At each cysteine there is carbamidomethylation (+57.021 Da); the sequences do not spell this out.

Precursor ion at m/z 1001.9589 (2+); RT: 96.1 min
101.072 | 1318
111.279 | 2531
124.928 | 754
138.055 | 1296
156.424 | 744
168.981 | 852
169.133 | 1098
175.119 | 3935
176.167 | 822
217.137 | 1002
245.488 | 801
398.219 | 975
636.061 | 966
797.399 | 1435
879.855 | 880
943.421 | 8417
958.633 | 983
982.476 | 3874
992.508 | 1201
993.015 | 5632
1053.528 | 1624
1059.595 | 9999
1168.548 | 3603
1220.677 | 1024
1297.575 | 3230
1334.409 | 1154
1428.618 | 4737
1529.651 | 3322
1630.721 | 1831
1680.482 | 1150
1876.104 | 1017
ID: LMQTTMEDAGQYTCVVR (confidence 99%)
Matched intensity: 41% | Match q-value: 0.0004 | Protein match: Hemicentin-1 (HMCN1, Q96RW7) | Residues: 2444-2460 | Organism: Homo sapiens | Neutral mass: 2001.903 Da | Order taken from the database: L1-Q3, G10-Q11, Y12-V16
Fragment assignments:
  101.072 imm Q
  175.119 y1
  217.137 a2
  797.399 y6
  982.476 y8
  1053.528 y9
  1168.548 y10
  1297.575 y11
  1428.618 y12
  1529.651 y13
  1630.721 y14

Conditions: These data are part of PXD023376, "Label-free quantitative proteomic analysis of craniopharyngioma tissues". The biological source of the sample is Homo sapiens. Conditions of this sample: material: tumor tissue; clinical group: adamantinomatous craniopharyngioma. Proteins were proteolysed with trypsin. MS instrument: Q Exactive Plus | fragmentation: HCD.